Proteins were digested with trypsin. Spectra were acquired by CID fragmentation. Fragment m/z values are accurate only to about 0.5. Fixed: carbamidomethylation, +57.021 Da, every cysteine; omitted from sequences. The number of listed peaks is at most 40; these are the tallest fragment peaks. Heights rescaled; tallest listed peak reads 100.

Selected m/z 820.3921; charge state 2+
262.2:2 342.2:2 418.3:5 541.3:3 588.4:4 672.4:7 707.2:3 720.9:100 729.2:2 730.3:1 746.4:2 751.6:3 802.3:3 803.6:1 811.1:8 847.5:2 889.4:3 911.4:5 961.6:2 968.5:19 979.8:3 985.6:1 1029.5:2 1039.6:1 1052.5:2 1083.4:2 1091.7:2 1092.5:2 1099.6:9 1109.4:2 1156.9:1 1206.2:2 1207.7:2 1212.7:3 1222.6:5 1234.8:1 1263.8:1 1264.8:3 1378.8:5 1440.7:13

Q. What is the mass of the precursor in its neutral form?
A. 1638.770 Da, which is the difference m/z − 1.00728 multiplied by 2.

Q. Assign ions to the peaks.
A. y2 262.2, y4 418.3, b5 541.3, y6 588.4, b6 672.4, y13++ 720.9, y7 751.6, b8 889.4, y8 911.4, y9 968.5, b9 1052.5, y10 1099.6, b10 1109.4, y11 1212.7, b11 1222.6, b13 1378.8, y13 1440.7

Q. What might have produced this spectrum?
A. AQPMLMGCYGIGVSR (near certain)

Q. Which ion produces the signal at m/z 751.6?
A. That's y7 at m/z 751.6, in other words the last 7 residues (YGIGVSR), charge 1+.

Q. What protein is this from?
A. Proline--tRNA ligase (proS, O31755), residues 433 to 447.